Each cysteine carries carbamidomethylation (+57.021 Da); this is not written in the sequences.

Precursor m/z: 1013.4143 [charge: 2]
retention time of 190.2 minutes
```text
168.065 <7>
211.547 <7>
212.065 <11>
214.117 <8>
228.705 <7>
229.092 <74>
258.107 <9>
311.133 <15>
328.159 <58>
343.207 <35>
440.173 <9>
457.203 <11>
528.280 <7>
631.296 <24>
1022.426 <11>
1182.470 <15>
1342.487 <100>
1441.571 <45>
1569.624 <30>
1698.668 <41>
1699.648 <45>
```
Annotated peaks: y3 343.207, y5 631.296, y8 1022.426, y9 1182.470, y10 1342.487, y11 1441.571, y12 1569.624, y13 1698.668, b2 229.092, b3 328.159, b4 457.203, b2-NH3 212.065, b3-NH3 311.133, b4-NH3 440.173, int(NV) 214.117, int(EQ) 258.107
Shortlist:
  NNVEQVCCS[Formyl]FECQPAR [85%]
Theoretical neutral mass: 2024.8139 Da
Error: +0.1 ppm
Explained intensity: 87%
Cleavages seen: 9 of 15
From protein: Collagen alpha-1(VI) chain (COL6A1, P12109)
Protein positions: 241-256
Protein's organism: Homo sapiens
Residues whose order the peaks leave open: S9-E11, C12-Q13, P14-R16

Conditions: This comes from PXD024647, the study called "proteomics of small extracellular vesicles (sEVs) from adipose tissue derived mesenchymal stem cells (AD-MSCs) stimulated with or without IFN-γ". The specimen is from Homo sapiens. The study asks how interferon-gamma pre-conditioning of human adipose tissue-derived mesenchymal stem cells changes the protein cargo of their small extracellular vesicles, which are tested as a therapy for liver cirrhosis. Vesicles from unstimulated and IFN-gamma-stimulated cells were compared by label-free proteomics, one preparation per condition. Conditions of this sample: strain: adipose tissue-derived mesenchymal stem cells (passage 4); material: small extracellular vesicles from culture supernatant; treatment: interferon gamma pre-conditioning; medium: serum-free advanced DMEM with GlutaMAX; time: 48 h conditioning; extract: ultracentrifugation-enriched small extracellular vesicles, tryptic digest. The protein sample was treated with trypsin for digestion. Data were collected on Q Exactive HF.